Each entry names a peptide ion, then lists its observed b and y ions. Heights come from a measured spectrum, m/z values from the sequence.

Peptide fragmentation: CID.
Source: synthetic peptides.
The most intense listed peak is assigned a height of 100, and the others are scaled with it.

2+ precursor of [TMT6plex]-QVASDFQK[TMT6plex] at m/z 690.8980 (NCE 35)
x=358.23 y=44 = b1
x=376.28 y=21 = y1
x=427.23 y=2 = y5²⁺
x=457.30 y=29 = b2
x=504.33 y=11 = y2
x=528.33 y=22 = b3
x=615.37 y=10 = b4
x=651.40 y=100 = y3
x=730.39 y=88 = b5
x=766.43 y=11 = y4
x=853.46 y=30 = y5
x=877.46 y=8 = b6
x=924.50 y=49 = y6
x=1005.52 y=15 = b7
x=1023.57 y=49 = y7

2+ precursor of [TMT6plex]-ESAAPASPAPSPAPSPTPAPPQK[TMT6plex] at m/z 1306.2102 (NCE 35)
x=376.28 y=3 = y1
x=446.24 y=6 = b2
x=504.33 y=5 = y2
x=517.28 y=18 = b3
x=588.32 y=45 = b4
x=601.39 y=11 = y3
x=685.37 y=5 = b5
x=698.44 y=100 = y4
x=708.91 y=3 = y12²⁺
x=756.41 y=20 = b6
x=769.48 y=3 = y5
x=800.95 y=11 = y14²⁺
x=843.44 y=42 = b7
x=866.53 y=34 = y6
x=884.99 y=11 = y16²⁺
x=928.51 y=6 = y17²⁺
x=940.49 y=3 = b8
x=967.58 y=2 = y7
x=1011.53 y=47 = b9
x=1012.55 y=47 = y19²⁺
x=1048.07 y=5 = y20²⁺
x=1064.63 y=31 = y8
x=1083.59 y=1 = y21²⁺
x=1108.58 y=2 = b10
x=1127.11 y=4 = y22²⁺
x=1151.66 y=3 = y9
x=1195.62 y=26 = b11
x=1248.71 y=65 = y10
x=1319.75 y=2 = y11
x=1363.71 y=36 = b13
x=1416.80 y=34 = y12
x=1503.84 y=2 = y13
x=1547.79 y=16 = b15
x=1600.89 y=45 = y14
x=1671.93 y=3 = y15
x=1745.89 y=16 = b17
x=1768.98 y=28 = y16
x=1856.01 y=8 = y17
x=1913.98 y=24 = b19

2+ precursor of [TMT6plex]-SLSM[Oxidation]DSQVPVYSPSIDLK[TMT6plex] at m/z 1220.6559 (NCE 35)
x=376.28 y=4 = y1
x=489.36 y=22 = y2
x=517.32 y=2 = b3
x=604.39 y=6 = y3
x=779.38 y=16 = b5
x=866.41 y=2 = b6
x=901.56 y=29 = y6
x=988.59 y=22 = y7
x=994.47 y=18 = b7
x=1093.54 y=65 = b8
x=1151.65 y=14 = y8
x=1190.59 y=2 = b9
x=1289.66 y=8 = b10
x=1347.77 y=100 = y10
x=1446.84 y=12 = y11
x=1452.72 y=10 = b11
x=1539.76 y=10 = b12
x=1661.93 y=24 = y13
x=1836.93 y=2 = b15
x=1951.95 y=10 = b16

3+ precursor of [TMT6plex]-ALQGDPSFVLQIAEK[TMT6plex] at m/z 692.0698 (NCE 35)
x=376.28 y=53 = y1
x=465.79 y=7 = y6²⁺
x=505.32 y=100 = y2
x=576.36 y=93 = y3
x=588.86 y=13 = y8²⁺
x=680.91 y=7 = y10²⁺
x=714.40 y=13 = b5
x=738.42 y=13 = y11²⁺
x=766.93 y=20 = y12²⁺
x=817.50 y=13 = y5
x=898.48 y=7 = b7
x=1045.55 y=7 = b8
x=1144.62 y=13 = b9

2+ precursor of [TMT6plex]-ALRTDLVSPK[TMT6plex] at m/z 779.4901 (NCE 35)
x=301.21 y=6 = b1
x=376.28 y=36 = y1
x=393.74 y=3 = b5²⁺
x=414.29 y=4 = b2
x=450.28 y=1 = b6²⁺
x=473.33 y=96 = y2
x=499.81 y=1 = b7²⁺
x=543.33 y=5 = b8²⁺
x=560.36 y=54 = y3
x=570.39 y=14 = b3
x=572.85 y=2 = y8²⁺
x=591.86 y=3 = b9²⁺
x=629.39 y=6 = y9²⁺
x=659.43 y=17 = y4
x=671.44 y=4 = b4
x=772.51 y=78 = y5
x=786.47 y=100 = b5
x=887.54 y=9 = y6
x=899.55 y=13 = b6
x=988.59 y=16 = y7
x=998.62 y=39 = b7
x=1085.65 y=38 = b8
x=1144.69 y=2 = y8
x=1182.70 y=6 = b9
x=1257.77 y=2 = y9

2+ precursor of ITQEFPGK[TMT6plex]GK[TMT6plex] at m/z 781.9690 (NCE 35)
x=343.20 y=7 = b3
x=376.28 y=19 = y1
x=433.30 y=14 = y2
x=472.24 y=37 = b4
x=546.35 y=48 = y6²⁺
x=565.82 y=4 = b8²⁺
x=594.33 y=7 = b9²⁺
x=610.87 y=11 = y7²⁺
x=619.31 y=8 = b5
x=674.90 y=46 = y8²⁺
x=716.36 y=14 = b6
x=725.43 y=35 = y9²⁺
x=773.38 y=100 = b7
x=790.56 y=6 = y3
x=847.58 y=10 = y4
x=944.63 y=81 = y5
x=1091.70 y=15 = y6
x=1130.64 y=7 = b8
x=1187.66 y=9 = b9
x=1220.74 y=5 = y7
x=1348.80 y=2 = y8

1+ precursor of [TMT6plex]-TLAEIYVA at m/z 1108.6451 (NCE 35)
x=331.22 y=1 = b1
x=444.30 y=5 = b2
x=515.34 y=9 = b3
x=644.38 y=44 = b4
x=757.47 y=58 = b5
x=920.53 y=86 = b6
x=1019.60 y=100 = b7

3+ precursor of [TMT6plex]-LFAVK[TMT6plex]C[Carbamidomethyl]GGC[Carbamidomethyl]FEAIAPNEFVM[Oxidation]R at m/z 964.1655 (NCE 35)
x=726.40 y=20 = b9²⁺
x=799.93 y=10 = b10²⁺
x=800.37 y=10 = y13²⁺
x=864.45 y=90 = b11²⁺
x=899.97 y=70 = b12²⁺
x=908.43 y=40 = y7
x=937.41 y=30 = y16²⁺
x=956.51 y=20 = b13²⁺
x=979.47 y=30 = y8
x=992.03 y=100 = b14²⁺
x=1092.55 y=10 = y9
x=1116.03 y=10 = y17²⁺
x=1162.10 y=20 = b17²⁺
x=1163.59 y=20 = y10
x=1274.62 y=20 = y20²⁺

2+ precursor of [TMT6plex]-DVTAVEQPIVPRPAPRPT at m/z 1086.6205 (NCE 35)
x=345.20 y=3 = b1
x=444.27 y=4 = b2
x=470.27 y=1 = y4
x=545.31 y=5 = b3
x=600.86 y=1 = y11²⁺
x=616.35 y=11 = b4
x=638.36 y=6 = y6
x=664.89 y=4 = y12²⁺
x=715.42 y=11 = b5
x=814.47 y=3 = y15²⁺
x=816.47 y=2 = b13²⁺
x=844.46 y=21 = b6
x=851.99 y=1 = b14²⁺
x=864.99 y=3 = y16²⁺
x=891.52 y=6 = y8
x=900.51 y=2 = b15²⁺
x=914.53 y=100 = y17²⁺
x=972.52 y=20 = b7
x=978.57 y=10 = b16²⁺
x=990.58 y=4 = y9
x=1027.09 y=8 = b17²⁺
x=1069.57 y=7 = b8
x=1182.66 y=4 = b9
x=1200.72 y=8 = y11
x=1281.73 y=5 = b10
x=1328.78 y=8 = y12
x=1457.82 y=2 = y13
x=1534.88 y=4 = b12
x=1556.89 y=1 = y14
x=1828.04 y=1 = y17

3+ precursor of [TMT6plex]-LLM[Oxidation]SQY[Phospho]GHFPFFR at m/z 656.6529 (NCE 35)
x=322.19 y=4 = y2
x=343.25 y=9 = b1
x=357.19 y=3 = y5²⁺
x=425.72 y=7 = y6²⁺
x=454.23 y=8 = y7²⁺
x=456.34 y=11 = b2
x=469.26 y=6 = y3
x=566.31 y=74 = y4
x=575.75 y=14 = y8²⁺
x=603.37 y=26 = b3
x=628.29 y=70 = b8²⁺
x=639.78 y=100 = y9²⁺
x=683.29 y=6 = y10²⁺
x=690.41 y=7 = b4
x=701.83 y=16 = b9²⁺
x=713.38 y=34 = y5
x=750.35 y=2 = b10²⁺
x=813.35 y=6 = y12²⁺
x=818.46 y=9 = b5
x=823.89 y=8 = b11²⁺
x=850.44 y=9 = y6
x=897.42 y=13 = b12²⁺
x=907.46 y=16 = y7
x=1061.49 y=4 = b6
x=1118.52 y=4 = b7
x=1150.49 y=3 = y8